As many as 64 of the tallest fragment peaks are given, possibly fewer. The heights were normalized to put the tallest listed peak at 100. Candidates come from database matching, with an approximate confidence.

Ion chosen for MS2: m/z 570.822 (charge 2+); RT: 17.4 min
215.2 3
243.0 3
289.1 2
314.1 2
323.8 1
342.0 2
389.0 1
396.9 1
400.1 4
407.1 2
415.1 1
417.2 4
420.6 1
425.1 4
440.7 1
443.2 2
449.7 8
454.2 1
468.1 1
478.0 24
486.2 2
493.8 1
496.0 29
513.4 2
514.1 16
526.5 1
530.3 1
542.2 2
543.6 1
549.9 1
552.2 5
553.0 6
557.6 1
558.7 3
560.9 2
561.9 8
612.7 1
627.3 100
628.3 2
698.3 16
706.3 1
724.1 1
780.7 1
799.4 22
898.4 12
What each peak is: 417.2 [y3 +QNR]; 627.3 [y5 +PI]; 698.3 [y6 +A]; 799.4 [y7 +T]; 898.4 [y8 +V]; 449.7 [y8^2+]; 243.0 [b2 +EI]; 443.2 [b4 +VT]; 514.1 [b5 +A]; 425.1 [b4-H2O]; 215.2 [a2]; 561.9 [precursor-H2O^2+]; 628.3 [y5 M+1]
Candidate peptides:
1) EIVTAPIQNR [0.99]
Share of listed intensity explained: 65%; Order not shown by the fragments: E1-I2, P6-I7, Q8-R10

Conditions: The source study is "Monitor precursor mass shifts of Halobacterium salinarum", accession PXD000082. The study covers Halobacterium salinarum and Homo sapiens. enzyme=trypsin. Tandem mass spectra were obtained on LTQ Orbitrap by means of CID fragmentation. Fragments were measured at unit resolution, so match them within 0.5 m/z.